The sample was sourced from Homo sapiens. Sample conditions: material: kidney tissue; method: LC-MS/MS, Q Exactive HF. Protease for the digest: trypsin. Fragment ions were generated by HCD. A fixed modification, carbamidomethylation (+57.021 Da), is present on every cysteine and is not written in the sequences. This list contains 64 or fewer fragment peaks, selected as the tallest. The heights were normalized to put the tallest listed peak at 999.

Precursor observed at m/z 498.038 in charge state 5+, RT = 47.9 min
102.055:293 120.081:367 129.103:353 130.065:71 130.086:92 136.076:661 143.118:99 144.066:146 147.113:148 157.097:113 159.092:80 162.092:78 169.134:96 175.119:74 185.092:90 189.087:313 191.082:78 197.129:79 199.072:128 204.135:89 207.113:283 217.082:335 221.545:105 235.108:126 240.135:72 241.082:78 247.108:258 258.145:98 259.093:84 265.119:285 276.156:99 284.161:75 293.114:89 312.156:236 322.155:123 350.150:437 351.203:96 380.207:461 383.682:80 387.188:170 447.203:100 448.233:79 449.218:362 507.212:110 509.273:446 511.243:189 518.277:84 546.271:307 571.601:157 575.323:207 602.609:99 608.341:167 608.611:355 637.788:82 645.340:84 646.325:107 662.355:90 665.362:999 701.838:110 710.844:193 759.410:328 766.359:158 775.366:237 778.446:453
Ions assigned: 147.113 (y1); 276.156 (y2); 646.325 (y10^2+); 710.844 (y11^2+); 775.366 (y12^2+); 571.601 (y13^3+); 350.150 (b2); 449.218 (b3); 546.271 (b4); 645.340 (b5); 129.103 (y1-H2O); 130.086 (y1-NH3); 258.145 (y2-H2O); 387.188 (y3-H2O); 701.838 (y11-H2O^2+); 766.359 (y12-H2O^2+); 322.155 (a2); 518.277 (a4); 102.055 (immonium E); 136.076 (immonium Y); 159.092 (immonium W)
Assignment: YWVPVEYEEEEKKEDKEEK
Certainty: 99%
Modifications: none
Molecular formula: C112H164N24O40
Theoretical neutral mass: 2485.1537 Da
Species: Homo sapiens
Order taken from the database: Y1-W2, E10-E17